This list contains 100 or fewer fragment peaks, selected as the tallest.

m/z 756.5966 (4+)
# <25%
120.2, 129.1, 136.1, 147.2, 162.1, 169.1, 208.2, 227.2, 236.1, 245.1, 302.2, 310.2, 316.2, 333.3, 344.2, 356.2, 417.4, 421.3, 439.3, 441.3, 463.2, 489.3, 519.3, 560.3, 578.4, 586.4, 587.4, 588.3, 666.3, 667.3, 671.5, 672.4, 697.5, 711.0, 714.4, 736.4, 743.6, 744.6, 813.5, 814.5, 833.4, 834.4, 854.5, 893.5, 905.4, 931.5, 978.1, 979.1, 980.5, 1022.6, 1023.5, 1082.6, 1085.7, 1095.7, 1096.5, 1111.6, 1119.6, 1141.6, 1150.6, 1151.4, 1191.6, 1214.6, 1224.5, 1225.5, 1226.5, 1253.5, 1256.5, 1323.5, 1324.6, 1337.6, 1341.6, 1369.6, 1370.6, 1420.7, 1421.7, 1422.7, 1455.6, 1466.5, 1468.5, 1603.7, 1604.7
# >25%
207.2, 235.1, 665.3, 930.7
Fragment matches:
mz,ion
147.2,y1
310.2,y2
439.3,y3
665.3,y5
333.3,y5^2
736.4,y6
833.4,y7
417.4,y7^2
980.5,y8
1224.5,y10
1323.5,y11
1420.7,y12
711.0,y12^2
978.1,y16^2
1085.7,y18^2
930.7,y23^3
235.1,b2
463.2,b4
578.4,b5
1466.5,b12
1603.7,b13
1022.6,b17^2
129.1,y1-18
560.3,b5-18
207.2,a2
120.2,immonium F
136.1,immonium Y
666.3,y5 isotope
834.4,y7 isotope
1225.5,y10 isotope
1324.6,y11 isotope
1421.7,y12 isotope
Putative peptide: SFLDDFESKYSFHPVEDFPAPEEYK - 99%
Elemental formula: C142H191N29O45; Monoisotopic mass: 3022.3549 Da; Mass error: +0.8 ppm; Share of listed intensity explained: 56%; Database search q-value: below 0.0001; From protein: WAS/WASL-interacting protein family member 2 (WIPF2, Q8TF74); Organism: Homo sapiens; Measured neutral mass: 3022.357 Da; Residues the ladder does not order: S1-F2, L3-D4, F6-E7, S8-K9, Y10-F12, E16-D17, P21-E22

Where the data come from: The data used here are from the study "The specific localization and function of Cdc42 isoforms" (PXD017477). Organism(s): Homo sapiens. The sample: strain: HEK; material: cell lysate; extract: GFP-Trap immunoprecipitation, on-bead trypsin/LysC digest; time: 2 days after transfection. Digestion enzyme: trypsin. Fragmentation: HCD; instrument: Orbitrap Fusion. Fragment tolerance: 0.5 m/z.